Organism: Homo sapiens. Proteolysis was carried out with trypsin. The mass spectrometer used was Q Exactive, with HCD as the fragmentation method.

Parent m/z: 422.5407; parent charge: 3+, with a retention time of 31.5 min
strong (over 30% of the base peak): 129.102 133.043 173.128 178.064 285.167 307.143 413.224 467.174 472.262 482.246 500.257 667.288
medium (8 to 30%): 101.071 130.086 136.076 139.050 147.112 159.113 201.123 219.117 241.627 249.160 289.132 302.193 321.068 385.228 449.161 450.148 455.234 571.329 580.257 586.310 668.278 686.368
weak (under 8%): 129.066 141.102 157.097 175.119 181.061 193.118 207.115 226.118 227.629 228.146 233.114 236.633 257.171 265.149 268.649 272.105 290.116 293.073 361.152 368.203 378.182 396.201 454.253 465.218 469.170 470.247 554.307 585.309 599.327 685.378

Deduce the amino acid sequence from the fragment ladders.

The neutral mass is 1264.600 Da for the 3+ precursor at m/z 422.5407.

Reading the y ions from the C-terminus, with water plus a proton (19.018) as the start:
y1 147.112: +128.094 = K
y2 307.143: +160.031 = C(+57.02)
y3 467.174: +160.031 = C(+57.02)
y4 580.257: +113.083 = L/I
y5 667.288: +87.031 = S
Delta (MH+ - last y): 598.32 = a stretch of undetermined residues

b-ion ladder, read starting at the N-terminus, from a single proton (1.007):
b2 228.146: +227.139 = perhaps A + R, or L/I + N, or Q + V (order unknown)
b3 285.167: +57.021 = G
b4 413.224: +128.057 = Q
b5 500.257: +87.033 = S
b6 599.327: +99.070 = V

Partial sequence: <gap 227.139>GQSVSLC(cam)C(cam)K. Mass does not tell L from I, so L stands for either.

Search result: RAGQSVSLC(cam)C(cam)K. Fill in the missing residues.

227.139: RA, 227.138 by calculation
The whole peptide comes to 1264.602 Da, against 1264.600 measured.

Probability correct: 99%
Matched peaks: b5 (500.257), b5-H2O (482.246), y5 (667.288), y3 (467.174), y2 (307.143), a5 (472.262), b4 (413.224), y1-H2O (129.102), b3 (285.167), internal SL-CO (173.128), immonium C(cam) (133.043), y1 (147.112), b5-H2O^2 (241.627), internal C(cam)C(cam) (321.068), a6 (571.329), y4 (580.257), a4 (385.228), y1-NH3 (130.086), y3-NH3 (450.148), internal SL (201.123), y2-H2O (289.132), y3-H2O (449.161), immonium Q (101.071), internal SLC(cam) (361.152), a3 (257.171), b6 (599.327), y2-NH3 (290.116), b4^2 (207.115), internal C(cam)C(cam)-CO (293.073), internal AG (129.066), b2 (228.146), b4-NH3 (396.201)